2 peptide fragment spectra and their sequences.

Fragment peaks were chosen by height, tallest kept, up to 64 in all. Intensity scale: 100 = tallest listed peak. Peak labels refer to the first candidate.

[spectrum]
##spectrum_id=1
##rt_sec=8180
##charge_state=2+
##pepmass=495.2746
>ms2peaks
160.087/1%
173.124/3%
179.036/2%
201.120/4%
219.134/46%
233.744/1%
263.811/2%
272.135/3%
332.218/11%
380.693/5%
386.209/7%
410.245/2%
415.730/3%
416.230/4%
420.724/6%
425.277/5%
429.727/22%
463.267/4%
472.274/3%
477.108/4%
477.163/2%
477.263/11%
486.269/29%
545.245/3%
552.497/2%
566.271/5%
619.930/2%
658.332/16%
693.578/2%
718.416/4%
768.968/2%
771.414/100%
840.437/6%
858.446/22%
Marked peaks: 219.134 (y2), 272.135 (b2), 332.218 (y3), 386.209 (b6^2), 420.724 (b7-H2O^2), 429.727 (b7^2), 486.269 (p-H2O^2), 545.245 (b4), 658.332 (b5), 718.416 (y6), 771.414 (b6), 840.437 (b7-H2O), 858.446 (b7)
Best hit: DRWSLISL (prob. 99%)
Modifications: none
Precursor error: +0.5 ppm
Bonds covered: 5 of 7
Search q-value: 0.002
Residues the ladder does not order: D1-R2, W3-S4

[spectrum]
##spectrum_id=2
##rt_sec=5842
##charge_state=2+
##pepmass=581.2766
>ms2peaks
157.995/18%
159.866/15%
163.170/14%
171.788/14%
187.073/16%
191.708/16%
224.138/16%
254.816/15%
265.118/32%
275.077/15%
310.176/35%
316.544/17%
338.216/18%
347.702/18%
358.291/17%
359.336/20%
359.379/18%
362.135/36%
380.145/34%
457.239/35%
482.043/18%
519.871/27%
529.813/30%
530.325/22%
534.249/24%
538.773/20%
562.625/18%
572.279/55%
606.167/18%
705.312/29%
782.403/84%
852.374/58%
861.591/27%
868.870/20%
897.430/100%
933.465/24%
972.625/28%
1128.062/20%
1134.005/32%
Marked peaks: 265.118 (b2), 310.176 (y2), 362.135 (b3-H2O), 380.145 (b3), 457.239 (y3), 572.279 (p-H2O^2), 705.312 (b6), 782.403 (y6), 852.374 (b7), 897.430 (y7)
Best hit: YTDPEVFKY (prob. 99%)
Modifications: none
Precursor error: -0.3 ppm
Bonds covered: 4 of 8
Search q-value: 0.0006
Residues the ladder does not order: Y1-T2, P4-V6, K8-Y9

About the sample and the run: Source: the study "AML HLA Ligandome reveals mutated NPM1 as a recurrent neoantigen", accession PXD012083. Source organism: Homo sapiens. Cell lysis, HLA class I capture with W6/32 or HLA-DR capture with L243 on Protein A Sepharose, acetic acid elution, MWCO filtration, C18 StageTip desalting; nanoLC-MS/MS on in-house C18 columns, Orbitrap Elite (patients) or Fusion Lumos (cell lines). Enzyme field: none; sample not digested. Precursors were fragmented using CID.